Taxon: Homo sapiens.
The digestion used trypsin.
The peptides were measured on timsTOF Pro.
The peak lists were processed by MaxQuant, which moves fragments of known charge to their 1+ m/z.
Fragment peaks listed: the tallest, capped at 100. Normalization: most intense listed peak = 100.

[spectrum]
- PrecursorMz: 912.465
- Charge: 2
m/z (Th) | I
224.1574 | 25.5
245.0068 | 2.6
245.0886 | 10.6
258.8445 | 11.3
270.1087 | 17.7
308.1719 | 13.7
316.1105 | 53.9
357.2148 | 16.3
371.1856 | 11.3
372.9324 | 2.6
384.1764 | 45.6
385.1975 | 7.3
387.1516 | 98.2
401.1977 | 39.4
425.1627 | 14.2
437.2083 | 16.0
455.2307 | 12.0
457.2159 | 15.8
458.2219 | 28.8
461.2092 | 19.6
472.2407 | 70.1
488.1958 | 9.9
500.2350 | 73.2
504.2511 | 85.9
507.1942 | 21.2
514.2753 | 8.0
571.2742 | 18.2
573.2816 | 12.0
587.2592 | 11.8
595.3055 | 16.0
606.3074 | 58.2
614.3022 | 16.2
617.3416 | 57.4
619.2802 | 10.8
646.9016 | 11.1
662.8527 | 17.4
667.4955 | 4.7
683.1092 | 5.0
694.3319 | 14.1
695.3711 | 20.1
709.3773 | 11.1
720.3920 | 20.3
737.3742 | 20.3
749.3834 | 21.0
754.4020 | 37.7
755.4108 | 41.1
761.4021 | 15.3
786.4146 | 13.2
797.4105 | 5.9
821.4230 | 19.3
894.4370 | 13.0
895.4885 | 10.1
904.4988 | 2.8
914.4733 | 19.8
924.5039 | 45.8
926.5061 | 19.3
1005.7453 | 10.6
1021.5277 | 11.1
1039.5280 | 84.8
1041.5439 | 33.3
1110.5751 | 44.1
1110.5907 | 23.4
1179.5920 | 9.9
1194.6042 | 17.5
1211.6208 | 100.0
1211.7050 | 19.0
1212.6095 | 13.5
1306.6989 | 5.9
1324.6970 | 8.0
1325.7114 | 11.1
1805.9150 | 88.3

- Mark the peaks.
  504.25 y4; 617.34 y5 +L; 754.40 y6 +H; 924.50 y8 +GL; 1039.53 y9 +N(+0.98); 1110.58 y10 +A; 1211.62 y11 +T; 606.31 y11^2; 1324.70 y12 +L; 662.85 y12^2; 316.11 b3 +EN(+0.98)A; 387.15 b4 +A; 500.24 b5 +L; 737.37 y6-NH3; 1021.53 y9-H2O; 1194.60 y11-NH3; 1306.70 y12-H2O; 595.31 b6-H2O; 472.24 a5; 308.17 int GLH; 1325.71 y12 iso1

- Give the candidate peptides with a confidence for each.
  EN(+0.98)AALLTAN(+0.98)GLHLSQNR
Confidence: probable

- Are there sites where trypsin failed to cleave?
  No, none.

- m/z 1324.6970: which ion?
  Ion: y12. m/z: 1324.6970. Corresponds to the last 12 residues (LTANGLHLSQNR), charge 1+.

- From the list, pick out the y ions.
  y4, y5, y6, y8, y9, y10, y11 and y12.